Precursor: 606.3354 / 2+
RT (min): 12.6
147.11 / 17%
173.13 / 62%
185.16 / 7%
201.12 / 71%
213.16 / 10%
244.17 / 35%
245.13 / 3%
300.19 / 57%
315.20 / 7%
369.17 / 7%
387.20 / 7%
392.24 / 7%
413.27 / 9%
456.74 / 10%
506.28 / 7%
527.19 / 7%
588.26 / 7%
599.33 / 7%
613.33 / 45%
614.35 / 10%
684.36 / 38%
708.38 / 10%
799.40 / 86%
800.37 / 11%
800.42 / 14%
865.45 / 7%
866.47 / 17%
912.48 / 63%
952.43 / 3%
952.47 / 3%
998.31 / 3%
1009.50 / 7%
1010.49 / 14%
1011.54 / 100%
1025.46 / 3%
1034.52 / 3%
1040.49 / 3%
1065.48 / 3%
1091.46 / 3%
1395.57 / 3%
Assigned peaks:
m/z 147.11: y1
m/z 315.20: y3
m/z 613.33: y6
m/z 684.36: y7
m/z 799.40: y8
m/z 912.48: y9
m/z 456.74: y9(2+)
m/z 1011.54: y10
m/z 506.28: y10(2+)
m/z 201.12: b2
m/z 300.19: b3
m/z 413.27: b4
m/z 599.33: b6
m/z 173.13: a2
Peptide candidates:
* TVVLDAPNSPAK (98%)
PTMs: none
Calculated monoisotopic mass: 1210.6558 Da
Error: +0.4 ppm
Explained intensity: 74%
Backbone bonds with an ion: 7 of 11
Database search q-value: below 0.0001
Measured neutral mass: 1210.656 Da
Order not fixed by the main ion series: T1-V2, P7-S9, P10-A11

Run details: The sample: organism: Schwanniomyces etchellsii; strain: CECT 11406; material: yeast cells. Proteins were subjected to digestion with trypsin. Data were collected on TripleTOF 6600+.